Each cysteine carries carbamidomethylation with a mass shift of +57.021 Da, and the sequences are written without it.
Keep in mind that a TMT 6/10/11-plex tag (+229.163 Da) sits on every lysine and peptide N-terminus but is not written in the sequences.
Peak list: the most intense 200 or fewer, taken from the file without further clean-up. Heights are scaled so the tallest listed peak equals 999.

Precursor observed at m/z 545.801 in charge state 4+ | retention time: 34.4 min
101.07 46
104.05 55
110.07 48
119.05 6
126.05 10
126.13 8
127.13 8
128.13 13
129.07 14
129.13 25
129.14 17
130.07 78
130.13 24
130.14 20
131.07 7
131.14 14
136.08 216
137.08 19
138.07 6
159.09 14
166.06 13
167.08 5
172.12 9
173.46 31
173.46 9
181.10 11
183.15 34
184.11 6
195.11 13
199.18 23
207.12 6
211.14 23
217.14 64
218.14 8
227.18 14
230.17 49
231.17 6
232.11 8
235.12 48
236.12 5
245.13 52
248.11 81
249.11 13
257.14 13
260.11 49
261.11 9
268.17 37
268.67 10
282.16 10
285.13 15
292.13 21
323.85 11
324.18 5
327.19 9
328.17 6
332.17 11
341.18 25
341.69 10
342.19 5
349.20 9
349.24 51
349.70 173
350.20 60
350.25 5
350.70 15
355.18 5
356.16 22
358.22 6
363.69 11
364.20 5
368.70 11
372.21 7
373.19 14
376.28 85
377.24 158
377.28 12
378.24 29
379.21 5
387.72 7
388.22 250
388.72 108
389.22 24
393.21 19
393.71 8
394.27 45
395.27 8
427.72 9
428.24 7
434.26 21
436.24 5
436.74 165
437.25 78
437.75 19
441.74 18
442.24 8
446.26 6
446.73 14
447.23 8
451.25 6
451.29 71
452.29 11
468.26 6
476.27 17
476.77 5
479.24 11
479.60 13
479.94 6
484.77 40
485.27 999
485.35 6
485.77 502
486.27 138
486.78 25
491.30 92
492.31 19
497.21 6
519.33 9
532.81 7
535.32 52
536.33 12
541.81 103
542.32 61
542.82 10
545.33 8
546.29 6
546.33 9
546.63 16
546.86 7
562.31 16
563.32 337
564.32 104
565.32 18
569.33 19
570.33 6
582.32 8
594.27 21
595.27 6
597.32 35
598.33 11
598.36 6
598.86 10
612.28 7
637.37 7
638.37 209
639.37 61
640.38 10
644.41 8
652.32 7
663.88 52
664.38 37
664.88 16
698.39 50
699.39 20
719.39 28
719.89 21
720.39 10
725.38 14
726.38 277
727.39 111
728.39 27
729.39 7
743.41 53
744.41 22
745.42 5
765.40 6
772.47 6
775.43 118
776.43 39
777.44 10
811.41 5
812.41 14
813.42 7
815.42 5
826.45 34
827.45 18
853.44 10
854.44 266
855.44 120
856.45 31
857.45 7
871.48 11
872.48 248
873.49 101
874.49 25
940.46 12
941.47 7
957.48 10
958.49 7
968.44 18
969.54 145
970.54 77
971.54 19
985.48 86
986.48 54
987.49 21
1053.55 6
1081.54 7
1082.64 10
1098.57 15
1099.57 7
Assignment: FWYQMILPPHFDK (0.99)
Elemental formula: C102[13C]8H156N20[15N]2O22S
Monoisotopic mass: 2179.1694 Da
Matched intensity: 82%
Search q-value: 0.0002
Source protein: Dipeptidyl peptidase 4 (DPP4, P27487)
Location: 524-536
Protein's organism: Homo sapiens
Neutral mass: 2179.175 Da
Order not shown by the fragments: none
Peak labels: immonium Q at 101.07, immonium M at 104.05, immonium H at 110.07, reporter ion at 126.13, reporter ion at 127.13, reporter ion at 128.13, reporter ion at 129.13, reporter ion at 129.14, reporter ion at 130.13, reporter ion at 130.14, reporter ion at 131.14, immonium Y at 136.08, immonium Y 13C at 137.08, immonium W at 159.09, int(LP-CO) at 183.15, int(PP) at 195.11, int(IL-CO) at 199.18, int(PH-CO) at 207.12, int(LP) at 211.14, int(MI-CO) at 217.14, int(MI-CO) 13C at 218.14, int(IL) at 227.18, intact tag at 230.17, intact tag 13C at 231.17, int(QM-CO) at 232.11, int(PH) at 235.12, int(PH) 13C at 236.12, int(MI) at 245.13, int(HF-CO) at 257.14, int(QM) at 260.11, int(QM) 13C at 261.11, int(HF) at 285.13, int(YQ) at 292.13, y6(3+) at 323.85, y6(3+) 13C at 324.18, int(PPH) at 332.17, a1 at 349.24, a1 13C at 350.25, int(MIL) at 358.22, int(QMI) at 373.19, y1 at 376.28, b1 at 377.24, y1 13C at 377.28, b1 13C at 378.24, y4-H2O(2+) at 379.21, y4(2+) at 388.22, y4(2+) 13C at 388.72, y4(2+) 13C2 at 389.22, y5(2+) at 436.74, y5(2+) 13C at 437.25, y5(2+) 13C2 at 437.75, y6-H2O(2+) at 476.27, y6-H2O(2+) 13C at 476.77, int(PPHF) at 479.24, y6(2+) at 485.27, y6(2+) 13C at 485.77, int(QMIL) at 486.27, y2 at 491.30, y2 13C at 492.31, int(PHFD) at 497.21, y7-H2O(2+) at 532.81, a2 at 535.32, a2 13C at 536.33, y7(2+) at 541.81, y7(2+) 13C at 542.32, y7(2+) 13C2 at 542.82, b2 at 563.32, b2 13C at 564.32, b2 13C2 at 565.32, int(PPHFD) at 594.27, int(PPHFD) 13C at 595.27, y8(2+) at 598.36, y3 at 638.37, y3 13C at 639.37, y3 13C2 at 640.38, y9(2+) at 663.88, y9(2+) 13C at 664.38, y9(2+) 13C2 at 664.88, a3 at 698.39, a3 13C at 699.39, y10-NH3(2+) at 719.39, y10-NH3(2+) 13C at 719.89, y10-NH3(2+) 13C2 at 720.39, b3 at 726.38, b3 13C at 727.39, b3 13C2 at 728.39, b3 13C3 at 729.39, y4 at 775.43, y4 13C at 776.43, y4 13C2 at 777.44, a4 at 826.45, a4 13C at 827.45, b4 at 854.44, b4 13C at 855.44, b4 13C2 at 856.45, b4 13C3 at 857.45, y5 at 872.48, y5 13C at 873.49, y5 13C2 at 874.49, a5 at 957.48, a5 13C at 958.49, y6 at 969.54, y6 13C at 970.54, y6 13C2 at 971.54, b5 at 985.48, b5 13C at 986.48, b5 13C2 at 987.49, b6-NH3 at 1081.54, b6 at 1098.57, b6 13C at 1099.57

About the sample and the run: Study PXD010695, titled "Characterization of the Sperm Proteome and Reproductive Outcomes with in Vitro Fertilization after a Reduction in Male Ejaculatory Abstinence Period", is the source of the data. Source species: Homo sapiens. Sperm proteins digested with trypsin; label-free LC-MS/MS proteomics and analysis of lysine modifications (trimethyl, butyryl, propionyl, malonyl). Conditions of this sample: material: sperm from semen; clinical group: normal. The digest was prepared with trypsin. Recorded with HCD fragmentation (instrument: Orbitrap Fusion).